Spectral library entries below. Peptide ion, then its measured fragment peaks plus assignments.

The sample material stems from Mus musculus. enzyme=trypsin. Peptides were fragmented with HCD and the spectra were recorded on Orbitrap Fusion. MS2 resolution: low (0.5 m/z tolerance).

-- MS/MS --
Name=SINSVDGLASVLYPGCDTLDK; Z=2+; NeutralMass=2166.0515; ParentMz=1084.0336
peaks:
* 129.07|9 (y1-18)
* 136.05|12 (imm(Y))
* 159.03|10
* 173.10|13 (a2)
* 183.02|11
* 187.11|9
* 201.05|18 (b2)
* 211.21|9
* 262.10|8 (y2)
* 384.16|12 (b4-18)
* 455.24|9
* 456.14|8
* 473.28|9 (a5)
* 474.36|8
* 483.22|14 (b5-18)
* 484.20|8
* 525.29|10
* 563.29|9
* 598.29|8 (b6-18)
* 611.37|13
* 632.28|10
* 655.26|8 (b7-18)
* 656.26|9 (b7-17)
* 702.37|10
* 726.34|9
* 733.74|9
* 744.38|8
* 751.32|11 (y7)
* 768.37|12 (b8-18)
* 830.44|12 (y8-18)
* 839.33|9
* 840.29|9
* 848.35|100 (y8)
* 849.38|34 (y8+i)
* 887.19|10
* 949.13|10
* 956.22|10
* 977.80|10
* 982.52|11
* 983.39|22
* 987.84|9
* 1007.85|9
* 1011.48|35 (y9)
* 1012.49|17 (y9+i)
* 1018.10|9
* 1087.57|11
* 1104.61|10
* 1124.63|28 (y10)
* 1125.63|13 (y10+i)
* 1133.71|8
* 1137.23|8
* 1189.72|9
* 1203.47|11
* 1223.64|13 (y11)
* 1237.89|8
* 1268.38|9
* 1310.61|22 (y12)
* 1311.65|16 (y12+i)
* 1343.36|17
* 1381.72|21 (y13)
* 1382.69|13 (y13+i)
* 1389.55|10
* 1425.78|9
* 1494.29|9
Match probability: 0.99

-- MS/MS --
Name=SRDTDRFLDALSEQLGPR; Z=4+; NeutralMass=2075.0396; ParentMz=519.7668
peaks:
* 129.04|15
* 130.05|12
* 136.05|12
* 159.12|32
* 175.06|19 (y1)
* 199.09|8
* 213.09|9
* 217.13|9
* 249.18|12
* 272.11|10 (y2)
* 275.20|10
* 289.19|17
* 329.18|45 (y3)
* 330.14|8
* 359.60|13
* 360.38|7
* 364.28|13
* 366.37|5 (b6^2)
* 402.26|53
* 403.22|12
* 442.27|35 (y4)
* 443.28|25
* 474.36|12
* 488.12|65
* 516.28|25
* 549.29|47
* 550.34|14
* 553.83|100 (b9^2)
* 570.31|19 (y5)
* 589.42|66 (b10^2)
* 631.92|16
* 645.92|35 (b11^2)
* 646.84|9
* 680.40|38 (b12-18^2)
* 681.31|13
* 689.48|19 (b12^2)
* 728.37|12
* 735.41|16
* 753.98|32 (b13^2)
* 762.54|10
* 763.41|16
* 786.43|9 (y7)
* 801.47|4
* 803.88|11
* 805.02|5
* 817.99|27 (b14^2)
* 818.95|10
* 850.42|7
* 914.43|8
* 915.51|5
* 932.51|2
* 947.48|12
* 948.49|4
* 949.48|3
* 1060.65|2
* 1061.63|2
* 1062.50|1
* 1089.62|2 (b9-17)
* 1106.52|1 (b9)
* 1116.47|1
* 1160.57|3 (b10-17)
Match probability: 0.99

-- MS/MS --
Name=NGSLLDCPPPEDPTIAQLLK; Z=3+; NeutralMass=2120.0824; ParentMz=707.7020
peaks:
* 129.17|16 (y1-18)
* 147.23|17 (y1)
* 172.13|17 (b2)
* 173.12|13
* 187.17|12
* 199.17|18
* 201.16|11
* 227.10|12
* 233.16|12
* 241.14|20 (b3-18)
* 259.10|16 (b3)
* 260.20|11 (y2)
* 342.24|15
* 354.17|19 (b4-18)
* 355.19|14
* 372.21|12 (b4)
* 377.69|12
* 386.84|26
* 400.85|18 (b8^2)
* 421.25|17
* 429.36|13
* 439.29|24
* 442.51|65 (y8^2)
* 468.16|13
* 501.41|11 (y4)
* 536.23|55
* 537.26|18
* 572.40|28 (y5)
* 573.40|12 (y5+i)
* 594.46|26
* 600.37|16 (b6)
* 613.34|13 (y11^2)
* 661.49|47 (y12^2)
* 662.33|15
* 685.55|34 (y6)
* 686.43|23
* 701.10|28
* 703.30|24 (b7)
* 710.12|100 (y13^2)
* 786.47|22 (y7)
* 800.38|26 (b8)
* 844.51|11
* 866.53|10
* 883.57|57 (y8)
* 884.53|33 (y8+i)
* 889.53|11
* 922.67|9 (b18-18^2)
* 930.56|18
* 937.59|8
* 969.41|10
* 998.54|21 (y9)
* 999.59|14 (y9+i)
* 1005.68|6
* 1020.57|7
* 1021.61|7
* 1037.23|8
* 1084.75|7
* 1127.63|8 (y10)
* 1199.54|8
* 1224.59|46 (y11)
* 1225.61|27 (y11+i)
* 1226.70|14
* 1321.73|16 (y12)
* 1322.69|15 (y12+i)
Match probability: 0.99

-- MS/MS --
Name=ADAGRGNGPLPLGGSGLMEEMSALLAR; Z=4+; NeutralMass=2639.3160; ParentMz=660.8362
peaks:
* 129.04|23
* 136.12|13
* 158.99|10 (a2)
* 175.13|18 (y1)
* 183.14|15
* 185.11|17
* 201.15|10
* 227.09|10
* 233.10|12
* 246.12|22 (y2)
* 259.15|12
* 295.12|11
* 326.16|10
* 359.23|27 (y3)
* 366.31|10
* 390.30|13
* 397.22|7
* 398.88|8 (b9^2)
* 411.31|23
* 412.27|14
* 439.33|16
* 441.34|18
* 442.14|14
* 472.33|30 (y4)
* 503.94|18 (b11^2)
* 511.18|14 (b6-17)
* 533.96|14
* 543.38|25 (y5)
* 567.06|15
* 582.33|13
* 624.46|24
* 630.41|68 (y6)
* 631.37|26 (y6+i)
* 689.12|54 (b16^2)
* 746.07|31 (b17^2)
* 761.40|43 (y7)
* 762.39|25 (y7+i)
* 769.63|35
* 770.58|100
* 771.61|28
* 827.30|18
* 842.33|19
* 861.47|18
* 866.65|22 (y17^2)
* 890.47|20 (y8)
* 895.71|18
* 901.52|9
* 909.44|58 (b10)
* 910.48|34 (b10+i)
* 913.12|11
* 940.56|16 (b20^2)
* 971.34|14
* 1019.48|13 (y9)
* 1020.53|13
* 1021.58|11
* 1031.86|17
* 1032.68|10
* 1076.73|7
* 1103.81|4
* 1120.57|6
* 1133.64|4
* 1150.57|8 (y10)
* 1151.53|5 (y10+i)
* 1177.41|4
Match probability: 0.99

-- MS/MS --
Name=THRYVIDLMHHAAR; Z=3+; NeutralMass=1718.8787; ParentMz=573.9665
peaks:
* 129.17|22
* 157.14|21 (y1-18)
* 159.04|22 (y3^2)
* 175.11|31 (y1)
* 185.19|18
* 187.13|13
* 201.17|13
* 207.19|46
* 227.74|25 (y4^2)
* 235.11|15
* 288.22|16
* 296.29|88 (y5^2 or b7^3)
* 312.19|18
* 317.23|27 (y3)
* 329.20|16 (b5^2)
* 361.81|22 (y6^2)
* 373.25|18
* 377.39|13
* 411.28|32
* 418.34|71 (y7^2)
* 419.38|33
* 443.30|39 (b7^2)
* 454.26|88 (y4)
* 495.83|36
* 500.04|54 (b8^2)
* 517.45|74
* 568.02|100 (p-18^3)
* 568.71|89
* 591.32|57 (y5)
* 610.56|17
* 634.37|23
* 654.11|26
* 657.13|16
* 660.70|18
* 689.74|29
* 722.40|24 (y6)
* 742.93|54
* 744.36|23
* 773.48|26 (b13^2)
* 775.46|16
* 781.52|17
* 818.41|13 (y7-17)
* 835.37|12 (y7)
* 883.62|14
* 884.55|12
* 885.43|53 (b7)
* 886.39|29 (b7+i)
* 900.43|7
* 950.51|7 (y8)
* 964.48|24
* 990.44|9
* 998.54|27 (b8)
* 999.51|11 (b8+i)
* 1000.44|6
* 1035.52|14
* 1047.47|11
* 1072.55|8
* 1073.54|13
* 1101.51|7 (a9)
* 1129.59|42 (b9)
* 1130.54|27 (b9+i)
* 1131.67|14
* 1266.67|12 (b10)
* 1267.59|6 (b10+i)
Match probability: 0.99

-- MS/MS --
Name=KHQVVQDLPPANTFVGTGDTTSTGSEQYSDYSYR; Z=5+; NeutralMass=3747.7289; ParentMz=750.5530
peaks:
* 120.21|27 (imm(F))
* 129.16|21
* 136.08|63 (imm(Y))
* 175.13|20 (y1)
* 185.18|25
* 187.19|31
* 201.26|17
* 213.20|25 (y3^2)
* 217.22|14
* 244.14|15
* 266.20|17 (b2)
* 286.17|20
* 338.24|14 (y2)
* 369.16|12
* 387.24|23
* 418.40|42 (b7^2)
* 425.26|35 (y3)
* 461.63|23
* 471.14|51
* 474.94|65 (b8^2)
* 477.22|31 (y7^2)
* 520.08|36
* 523.52|28 (b9^2)
* 532.41|20
* 557.53|22
* 588.34|43 (y4)
* 589.32|17 (y4+i)
* 607.68|33 (b11^2)
* 641.13|22
* 664.52|47 (b12^2)
* 665.47|26
* 679.73|42
* 692.84|29
* 706.05|60
* 715.05|87 (b13^2)
* 761.72|79
* 790.34|100 (y6)
* 811.59|28
* 837.73|32
* 843.53|30
* 866.74|31 (b16^2)
* 867.63|73
* 868.52|27
* 924.52|42
* 928.76|51
* 943.07|57
* 948.53|74 (b8)
* 953.42|77 (y7)
* 961.80|48
* 1017.70|21
* 1018.71|63
* 1019.61|25
* 1038.48|31
* 1081.44|35 (y8)
* 1082.40|22 (y8+i)
* 1113.54|23
* 1114.48|16
* 1141.91|17
* 1151.65|13
* 1210.49|16 (y9)
* 1214.55|15
* 1354.54|23 (y11)
* 1355.46|15 (y11+i)
* 1455.58|14 (y12)
Match probability: 0.99